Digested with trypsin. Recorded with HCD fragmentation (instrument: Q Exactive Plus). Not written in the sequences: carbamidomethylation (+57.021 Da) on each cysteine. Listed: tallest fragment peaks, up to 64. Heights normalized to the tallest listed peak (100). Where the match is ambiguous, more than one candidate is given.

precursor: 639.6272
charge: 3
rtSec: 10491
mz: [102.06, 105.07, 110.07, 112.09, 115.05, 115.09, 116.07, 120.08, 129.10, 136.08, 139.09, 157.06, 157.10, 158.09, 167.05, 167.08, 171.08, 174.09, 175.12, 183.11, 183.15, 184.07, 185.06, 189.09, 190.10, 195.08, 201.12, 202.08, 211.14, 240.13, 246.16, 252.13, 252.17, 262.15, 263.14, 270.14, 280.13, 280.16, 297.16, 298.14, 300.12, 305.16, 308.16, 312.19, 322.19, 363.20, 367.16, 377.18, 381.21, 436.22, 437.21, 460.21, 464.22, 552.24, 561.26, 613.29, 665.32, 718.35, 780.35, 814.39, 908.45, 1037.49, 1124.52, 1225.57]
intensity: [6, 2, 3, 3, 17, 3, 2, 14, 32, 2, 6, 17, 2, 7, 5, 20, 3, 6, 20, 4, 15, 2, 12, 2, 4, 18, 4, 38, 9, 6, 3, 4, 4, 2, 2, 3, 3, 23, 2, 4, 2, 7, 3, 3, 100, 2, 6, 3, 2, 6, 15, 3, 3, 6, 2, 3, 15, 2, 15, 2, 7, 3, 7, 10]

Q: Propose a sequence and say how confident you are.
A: SNIS[+79.9663]PLTSEKDLDDFR (99%)

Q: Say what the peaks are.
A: y1 = 175.12; y2 = 322.19; y3 = 437.21; y4 = 552.24; y5 = 665.32; y6 = 780.35; y7 = 908.45; y8 = 1037.49; y9 = 1124.52; y10 = 1225.57; y10²⁺ = 613.29; y12²⁺ = 718.35; b2 = 202.08; y1-NH3 = 158.09; y2-NH3 = 305.16; b2-H2O = 184.07; b2-NH3 = 185.06; b3-H2O = 297.16; b3-NH3 = 298.14; a2 = 174.09; internal TS-H2O = 171.08; internal PL-CO = 183.15; internal TS = 189.09; internal PL = 211.14; internal PLT = 312.19; imm E = 102.06; imm R-NH3 = 112.09; imm F = 120.08

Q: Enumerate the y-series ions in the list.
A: y1, y2, y3, y4, y5, y6, y7, y8, y9, y10 and y12.